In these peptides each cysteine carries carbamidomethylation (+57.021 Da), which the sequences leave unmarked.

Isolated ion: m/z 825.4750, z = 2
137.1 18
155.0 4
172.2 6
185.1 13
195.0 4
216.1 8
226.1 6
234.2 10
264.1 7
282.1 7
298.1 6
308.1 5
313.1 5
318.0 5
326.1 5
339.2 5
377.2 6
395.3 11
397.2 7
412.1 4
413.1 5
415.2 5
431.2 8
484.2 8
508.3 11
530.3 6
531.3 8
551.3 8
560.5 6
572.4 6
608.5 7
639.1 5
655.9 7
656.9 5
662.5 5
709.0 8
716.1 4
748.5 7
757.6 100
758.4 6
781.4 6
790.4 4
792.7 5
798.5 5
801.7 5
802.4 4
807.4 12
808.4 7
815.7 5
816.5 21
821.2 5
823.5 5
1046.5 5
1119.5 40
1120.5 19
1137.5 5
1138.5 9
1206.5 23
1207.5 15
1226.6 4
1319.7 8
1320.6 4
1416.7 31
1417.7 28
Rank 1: K[Label:13C(6)15N(2)]PPLSPAQTNPVVQR[Label:13C(6)15N(4)]
Assignment confidence: high, 99%
Modified residues: a heavy SILAC label on K1 and a heavy SILAC label on R15
Chemical formula: C60[13C]12H122N16[15N]6O21
Mass error: -1.5 ppm
Matched intensity: 58%
Bond coverage: 8 of 14
Assigned peaks:
137.1 18 ?
155.0 4 ?
172.2 6 ?
185.1 13 y1
195.0 4 ?
216.1 8 b2-H2O
226.1 6 ?
234.2 10 b2
264.1 7 ?
282.1 7 ?
298.1 6 ?
308.1 5 ?
313.1 5 ?
318.0 5 ?
326.1 5 ?
339.2 5 ?
377.2 6 ?
395.3 11 y3-NH3
397.2 7 ?
412.1 4 ?
413.1 5 ?
415.2 5 ?
431.2 8 ?
484.2 8 ?
508.3 11 ?
530.3 6 ?
531.3 8 b5
551.3 8 y10-H2O^2
560.5 6 y10^2
572.4 6 ?
608.5 7 y5
639.1 5 ?
655.9 7 ?
656.9 5 ?
662.5 5 ?
709.0 8 y13^2
716.1 4 ?
748.5 7 ?
757.6 100 y14^2
758.4 6 ?
781.4 6 ?
790.4 4 ?
792.7 5 ?
798.5 5 ?
801.7 5 ?
802.4 4 ?
807.4 12 ?
808.4 7 ?
815.7 5 ?
816.5 21 prec-H2O^2
821.2 5 ?
823.5 5 y7
1046.5 5 ?
1119.5 40 y10
1120.5 19 y10 13C
1137.5 5 ?
1138.5 9 ?
1206.5 23 y11
1207.5 15 y11 13C
1226.6 4 ?
1319.7 8 y12
1320.6 4 ?
1416.7 31 y13
1417.7 28 y13 13C

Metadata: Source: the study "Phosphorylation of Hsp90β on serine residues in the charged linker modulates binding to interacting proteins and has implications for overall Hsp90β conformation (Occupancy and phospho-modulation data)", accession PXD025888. Derived from Homo sapiens. The spectra were recorded on Orbitrap Fusion. Fragment masses are of low resolution, good to about 0.5 m/z.